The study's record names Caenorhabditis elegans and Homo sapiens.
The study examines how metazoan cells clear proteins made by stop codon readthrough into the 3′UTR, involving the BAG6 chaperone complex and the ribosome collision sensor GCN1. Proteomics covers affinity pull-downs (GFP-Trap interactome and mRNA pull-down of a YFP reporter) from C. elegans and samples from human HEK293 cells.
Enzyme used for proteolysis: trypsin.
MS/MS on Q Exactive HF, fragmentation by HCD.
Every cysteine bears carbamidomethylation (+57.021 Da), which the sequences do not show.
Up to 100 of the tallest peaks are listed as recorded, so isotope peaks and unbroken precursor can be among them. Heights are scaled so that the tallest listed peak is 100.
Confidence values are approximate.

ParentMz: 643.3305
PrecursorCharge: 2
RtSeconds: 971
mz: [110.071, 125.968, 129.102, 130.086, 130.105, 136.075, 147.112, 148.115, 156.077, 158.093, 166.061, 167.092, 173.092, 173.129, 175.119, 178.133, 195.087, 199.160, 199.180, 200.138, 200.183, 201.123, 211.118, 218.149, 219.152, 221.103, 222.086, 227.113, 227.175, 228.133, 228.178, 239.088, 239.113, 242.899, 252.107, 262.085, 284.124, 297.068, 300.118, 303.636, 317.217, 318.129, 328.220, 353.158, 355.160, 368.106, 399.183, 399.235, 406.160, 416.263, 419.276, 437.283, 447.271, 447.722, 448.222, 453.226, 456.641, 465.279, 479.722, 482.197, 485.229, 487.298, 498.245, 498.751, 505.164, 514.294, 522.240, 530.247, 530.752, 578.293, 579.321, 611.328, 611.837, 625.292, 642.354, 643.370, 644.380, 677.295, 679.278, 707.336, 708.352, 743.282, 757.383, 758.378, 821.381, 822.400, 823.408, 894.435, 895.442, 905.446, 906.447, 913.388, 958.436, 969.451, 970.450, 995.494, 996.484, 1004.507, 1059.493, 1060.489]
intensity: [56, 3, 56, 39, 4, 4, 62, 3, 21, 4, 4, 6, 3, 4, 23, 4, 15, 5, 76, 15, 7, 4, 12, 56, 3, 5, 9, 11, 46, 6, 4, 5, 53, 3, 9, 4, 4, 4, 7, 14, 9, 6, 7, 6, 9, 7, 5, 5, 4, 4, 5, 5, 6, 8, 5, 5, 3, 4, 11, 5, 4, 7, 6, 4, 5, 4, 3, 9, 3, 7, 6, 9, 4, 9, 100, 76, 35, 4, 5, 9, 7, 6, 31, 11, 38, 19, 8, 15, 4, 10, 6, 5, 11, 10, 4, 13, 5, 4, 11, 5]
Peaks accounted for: 147.112 = y1 +K, 218.149 = y2 +A, 317.217 = y3 +V, 578.293 = y5 +NM[Oxidation], 707.336 = y6 +E, 821.381 = y7 +N, 958.436 = y8 +H, 479.722 = y8^2, 1059.493 = y9 +T, 530.247 = y9^2, 227.175 = b2 +LL, 328.220 = b3 +T, 465.279 = b4 +H, 579.321 = b5 +N, 708.352 = b6 +E, 822.400 = b7 +N, 969.451 = b8 +M[Oxidation], 485.229 = b8^2, 129.102 = y1-H2O, 130.086 = y1-NH3, 200.138 = y2-H2O, 201.123 = y2-NH3, 514.294 = y5-CH4SO, 757.383 = y7-CH4SO, 894.435 = y8-CH4SO, 447.722 = y8-CH4SO^2, 498.245 = y9-CH4SO^2, 447.271 = b4-H2O, 905.446 = b8-CH4SO, 1004.507 = b9-CH4SO, 199.180 = a2, 437.283 = a4, 611.328 = prec-CH4SO^2, 211.118 = internal TH-CO, 221.103 = internal TH-H2O, 239.113 = internal TH, 252.107 = internal HN, 262.085 = internal NM[Oxidation], 482.197 = internal THNE, 110.071 = H immonium, 130.105 = y1-H2O isotope, 148.115 = y1 isotope, 200.183 = a2 isotope, 219.152 = y2 isotope, 228.178 = b2 isotope, 448.222 = y8-CH4SO^2 isotope, 498.751 = y9-CH4SO^2 isotope, 530.752 = y9^2 isotope, 823.408 = b7 isotope, 895.442 = y8-CH4SO isotope, 906.447 = b8-CH4SO isotope, 970.450 = b8 isotope, 1060.489 = y9 isotope
Interpretation: LLTHNENM[Oxidation]VAK
P(correct): 99%
Elemental formula: C54H92N16O18S | Theoretical neutral mass: 1284.6496 Da | Precursor mass error: -2.5 ppm | Bonds covered: 9 of 10 | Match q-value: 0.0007 | Protein's organism: Homo sapiens | Order taken from the database: none